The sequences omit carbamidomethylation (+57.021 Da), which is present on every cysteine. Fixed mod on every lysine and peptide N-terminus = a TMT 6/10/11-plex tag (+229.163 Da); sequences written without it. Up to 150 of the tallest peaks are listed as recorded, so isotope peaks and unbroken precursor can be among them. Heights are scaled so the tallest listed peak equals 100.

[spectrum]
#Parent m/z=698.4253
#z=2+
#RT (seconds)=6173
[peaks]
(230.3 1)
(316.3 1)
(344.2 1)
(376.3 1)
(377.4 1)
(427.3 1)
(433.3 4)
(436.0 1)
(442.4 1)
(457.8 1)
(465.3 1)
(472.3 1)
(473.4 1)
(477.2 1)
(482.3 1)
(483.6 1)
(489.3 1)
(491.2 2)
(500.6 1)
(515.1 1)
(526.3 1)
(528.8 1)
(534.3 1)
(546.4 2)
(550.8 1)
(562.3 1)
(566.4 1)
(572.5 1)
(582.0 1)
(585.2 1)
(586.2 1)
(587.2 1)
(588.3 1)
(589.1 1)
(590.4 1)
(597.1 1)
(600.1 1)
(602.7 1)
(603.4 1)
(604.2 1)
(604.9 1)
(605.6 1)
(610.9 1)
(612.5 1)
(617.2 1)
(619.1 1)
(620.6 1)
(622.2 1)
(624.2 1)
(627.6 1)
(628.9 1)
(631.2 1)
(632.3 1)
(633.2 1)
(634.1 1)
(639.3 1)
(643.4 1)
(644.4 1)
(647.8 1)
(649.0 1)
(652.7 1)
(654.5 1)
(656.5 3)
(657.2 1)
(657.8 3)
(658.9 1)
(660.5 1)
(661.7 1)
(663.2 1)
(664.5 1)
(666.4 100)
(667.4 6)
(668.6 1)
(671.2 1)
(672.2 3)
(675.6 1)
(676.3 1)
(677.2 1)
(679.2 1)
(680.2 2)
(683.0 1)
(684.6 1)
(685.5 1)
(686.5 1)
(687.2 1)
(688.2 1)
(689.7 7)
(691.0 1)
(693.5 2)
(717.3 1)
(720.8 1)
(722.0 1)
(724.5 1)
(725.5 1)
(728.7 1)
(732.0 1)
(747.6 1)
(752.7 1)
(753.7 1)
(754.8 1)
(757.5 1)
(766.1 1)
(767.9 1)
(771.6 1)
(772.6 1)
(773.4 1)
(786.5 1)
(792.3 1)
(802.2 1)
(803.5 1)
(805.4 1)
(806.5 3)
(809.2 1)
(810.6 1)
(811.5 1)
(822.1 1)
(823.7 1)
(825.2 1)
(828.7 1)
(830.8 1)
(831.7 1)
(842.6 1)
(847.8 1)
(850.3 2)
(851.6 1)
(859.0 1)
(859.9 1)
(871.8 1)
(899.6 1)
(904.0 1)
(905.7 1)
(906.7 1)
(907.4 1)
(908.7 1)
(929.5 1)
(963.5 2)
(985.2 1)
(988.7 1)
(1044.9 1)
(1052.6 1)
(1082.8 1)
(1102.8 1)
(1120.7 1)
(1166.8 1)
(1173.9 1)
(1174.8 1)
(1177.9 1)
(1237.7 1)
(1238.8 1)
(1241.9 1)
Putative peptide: NM(ox)VLFIGK (highly likely)
Elemental formula: C59[13C]8H112N12[15N]2O15S
Monoisotopic mass: 1394.8361 Da
Precursor mass error: -0.1 ppm
Backbone bonds with an ion: 3 of 7
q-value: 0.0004
Order taken from the database: N1-V3, L4-F5, G7-K8
Annotated peaks:
- y2, 433.3
- prec-H2O^2, 689.7
- y5, 806.5
- b5, 850.3

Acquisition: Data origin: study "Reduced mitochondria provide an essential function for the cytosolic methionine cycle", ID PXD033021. The sample analysed here came from Paratrimastix pyriformis. Cleavage enzyme: trypsin. The instrument in this experiment was Orbitrap Fusion; ions were fragmented by CID. Fragment m/z values are accurate only to about 0.5.